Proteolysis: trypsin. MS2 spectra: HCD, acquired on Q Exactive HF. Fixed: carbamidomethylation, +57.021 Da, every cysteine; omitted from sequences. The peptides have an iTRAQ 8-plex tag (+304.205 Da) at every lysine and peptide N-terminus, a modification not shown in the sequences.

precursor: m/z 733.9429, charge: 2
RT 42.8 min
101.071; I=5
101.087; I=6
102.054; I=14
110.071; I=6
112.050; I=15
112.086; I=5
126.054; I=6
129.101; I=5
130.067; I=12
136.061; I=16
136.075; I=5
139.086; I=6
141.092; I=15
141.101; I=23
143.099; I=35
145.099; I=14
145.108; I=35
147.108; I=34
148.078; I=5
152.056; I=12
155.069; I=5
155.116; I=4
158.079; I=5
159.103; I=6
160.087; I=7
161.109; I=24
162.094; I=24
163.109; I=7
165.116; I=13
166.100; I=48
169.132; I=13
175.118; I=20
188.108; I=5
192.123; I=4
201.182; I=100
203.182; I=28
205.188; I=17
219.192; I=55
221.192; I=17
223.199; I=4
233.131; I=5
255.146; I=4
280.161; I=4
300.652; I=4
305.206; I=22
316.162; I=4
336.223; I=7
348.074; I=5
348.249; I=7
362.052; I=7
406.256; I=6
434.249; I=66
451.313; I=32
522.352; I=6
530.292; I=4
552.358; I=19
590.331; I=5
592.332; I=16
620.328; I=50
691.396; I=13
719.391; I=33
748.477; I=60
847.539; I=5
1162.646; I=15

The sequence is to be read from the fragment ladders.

The precursor sits at m/z 733.9429 with charge 2+, so the neutral mass is 1465.871 Da.

y series read C-terminus first; origin at water plus a proton (19.018):
y1 451.313: +432.295 = K(+304.21)
y2 552.358: +101.045 = T
y4 748.477: +196.119 = maybe P + V; order not shown
y5 847.539: +99.062 = V
MH+ exceeds the last y ion by 619.34, corresponding to maybe E + W, after taking off the terminal +304.21; order not shown

Series: b; read from: N-terminus; start: a proton (1.007):
b1 434.249: +433.242 = E with the terminal +304.21
b2 620.328: +186.079 = W
b3 719.391: +99.063 = V

From these steps alone: EWV<gap 196.119>TK.

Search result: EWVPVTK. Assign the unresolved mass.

PV weighs 196.121, for the gap of 196.119.
The peptide's calculated mass is 1465.875 Da.

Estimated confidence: strong
Matched peaks: 102.054 -> immonium E, 305.206 -> intact tag, 406.256 -> a1, 434.249 -> b1, 451.313 -> y1, 552.358 -> y2, 592.332 -> a2, 620.328 -> b2, 691.396 -> a3, 719.391 -> b3, 748.477 -> y4, 847.539 -> y5